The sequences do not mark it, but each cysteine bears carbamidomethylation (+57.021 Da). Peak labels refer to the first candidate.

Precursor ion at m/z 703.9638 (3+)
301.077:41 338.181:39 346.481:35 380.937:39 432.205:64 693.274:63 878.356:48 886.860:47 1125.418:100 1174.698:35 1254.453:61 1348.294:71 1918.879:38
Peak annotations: y3+ +PCR 432.21, y5+ +CT 693.27, y7+ +GQ 878.36, y9+ +SC 1125.42, y10+ +E 1254.45, y14++ 886.86, b3+ +LSH 338.18
Sequence: LSHFYAHESCGQCTPCR
Conf.: highly likely
Formula: C87H128N28O28S3
Theoretical neutral mass: 2108.8615 Da
Mass error: +3.8 ppm
Intensity explained: 62%
Bonds covered: 6 of 16
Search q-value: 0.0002
Protein match: NADH dehydrogenase [ubiquinone] flavoprotein 1, mitochondrial (BJF96_g9416, A0A2J8BRA3)
Location: 366-382
Protein's organism: Verticillium dahliae
Precursor neutral mass: 2108.870 Da

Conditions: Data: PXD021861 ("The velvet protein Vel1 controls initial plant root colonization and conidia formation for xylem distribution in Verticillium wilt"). This one is from Verticillium dahliae JR2. Sample details: strain: JR2; material: mycelium; medium: potato dextrose medium; time: 72 h growth; extract: GFP-Trap affinity pull-down. The protease here was trypsin. The mass spectrometer was Q Exactive HF. Fragment peaks have been charge-reduced to 1+ wherever their charge could be determined.